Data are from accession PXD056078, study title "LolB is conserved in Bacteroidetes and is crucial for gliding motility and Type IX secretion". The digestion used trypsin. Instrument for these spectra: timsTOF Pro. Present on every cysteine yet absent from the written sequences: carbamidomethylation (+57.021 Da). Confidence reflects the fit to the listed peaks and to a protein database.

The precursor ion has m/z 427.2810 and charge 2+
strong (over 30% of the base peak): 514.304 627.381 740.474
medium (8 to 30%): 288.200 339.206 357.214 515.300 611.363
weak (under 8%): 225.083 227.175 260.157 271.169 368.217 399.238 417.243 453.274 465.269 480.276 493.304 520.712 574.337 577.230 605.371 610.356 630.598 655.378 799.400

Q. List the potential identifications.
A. IILPELR
Estimated confidence: very likely, 95%
Close rivals: -

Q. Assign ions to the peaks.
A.
227.175 → b2
288.200 → y2
399.238 → y3-H2O
417.243 → y3
514.304 → y4
610.356 → y5-NH3
627.381 → y5
740.474 → y6

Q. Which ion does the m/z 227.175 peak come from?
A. The ion b2 accounts for m/z 227.175: the first 2 residues (II), charge 1+.

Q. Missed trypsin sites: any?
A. No missed cleavages.